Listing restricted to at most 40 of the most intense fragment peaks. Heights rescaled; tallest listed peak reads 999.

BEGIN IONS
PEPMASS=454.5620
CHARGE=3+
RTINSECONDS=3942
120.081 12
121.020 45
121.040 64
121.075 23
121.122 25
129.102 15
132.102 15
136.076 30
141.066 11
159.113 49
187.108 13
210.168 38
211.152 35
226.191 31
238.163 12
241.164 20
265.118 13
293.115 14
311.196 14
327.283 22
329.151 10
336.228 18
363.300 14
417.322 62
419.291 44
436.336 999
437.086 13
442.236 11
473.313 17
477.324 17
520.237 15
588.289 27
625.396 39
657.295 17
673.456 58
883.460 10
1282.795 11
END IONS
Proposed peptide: SVYELIHTEDR
Match probability: 90%
Modifications: none
Error: +1.4 ppm
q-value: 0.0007
Precursor neutral mass: 1360.664 Da
Marked peaks:
136.076	immonium Y
159.113	a2
187.108	b2
329.151	y5^2
442.236	y7^2
520.237	y4
588.289	y9^2
657.295	y5
883.460	y7

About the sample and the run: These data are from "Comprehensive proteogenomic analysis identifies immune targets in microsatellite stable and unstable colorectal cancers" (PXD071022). Sample source (organism): Homo sapiens. The sample: material: primary tumor tissue (colon); clinical group: colorectal adenocarcinoma; extract: HLA class I peptides (W6/32 immunoprecipitation). Undigested sample; no protease applied. Spectra were acquired on Orbitrap Ascend.